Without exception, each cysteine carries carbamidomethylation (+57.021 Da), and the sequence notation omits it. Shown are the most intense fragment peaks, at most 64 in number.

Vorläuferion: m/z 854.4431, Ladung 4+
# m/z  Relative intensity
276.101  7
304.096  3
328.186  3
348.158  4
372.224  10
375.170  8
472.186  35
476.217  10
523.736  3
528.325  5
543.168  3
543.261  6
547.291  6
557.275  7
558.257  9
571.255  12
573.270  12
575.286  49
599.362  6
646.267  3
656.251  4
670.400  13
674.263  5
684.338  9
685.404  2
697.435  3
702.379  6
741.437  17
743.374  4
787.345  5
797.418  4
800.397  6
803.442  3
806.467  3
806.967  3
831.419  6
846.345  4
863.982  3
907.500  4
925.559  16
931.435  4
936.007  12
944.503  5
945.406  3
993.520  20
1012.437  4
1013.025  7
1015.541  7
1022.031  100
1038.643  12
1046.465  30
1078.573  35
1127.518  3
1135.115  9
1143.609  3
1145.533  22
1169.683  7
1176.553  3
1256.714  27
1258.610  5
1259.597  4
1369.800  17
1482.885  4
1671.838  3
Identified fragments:
y4	372.224
y5 +R	528.325
y6 +A	599.362
y7 +A	670.400
y8 +A	741.437
y10 +AL	925.559
y11 +L	1038.643
y12 +M	1169.683
y13 +S	1256.714
y14 +I	1369.800
y14²⁺	685.404
y15 +I	1482.885
y16²⁺ +E	806.467
y17²⁺ +D	863.982
y18²⁺ +S	907.500
y19²⁺ +G	936.007
y21-NH3²⁺	1013.025
b5-H2O	543.261
int AGM(ox)	276.101
int DVL	328.186
int VM(ox)Q	375.170
y16²⁺+i	806.967
Possible peptides:
1. SVM(ox)QVPAGM(ox)DVLLGNGSDEIISMLALAAARPGAK, very likely
Modifications: oxidation on M3 and oxidation on M9; Formula: C145H248N40O48S3; Monoisotopic mass: 3413.7357 Da; Precursor error: +2.2 ppm; Share of listed intensity explained: 29%; Cleavages seen: 15 of 33; Source protein: Histidinol-phosphate aminotransferase (hisC, A0A1U9UT37); Protein's organism: Cupriavidus necator

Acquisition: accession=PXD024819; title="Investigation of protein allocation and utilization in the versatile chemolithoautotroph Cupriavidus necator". The sample material stems from Cupriavidus necator H16. Sample conditions: strain: H16 (DSM 428); genome: GCA_000009285.2; material: whole cells; setting: chemostat steady state; medium: minimal medium, ammonium limitation (fructose carbon source); dilution rate: 0.25 per hour. Peptides were generated by digestion with trypsin. Run on Q Exactive HF, fragmented with HCD.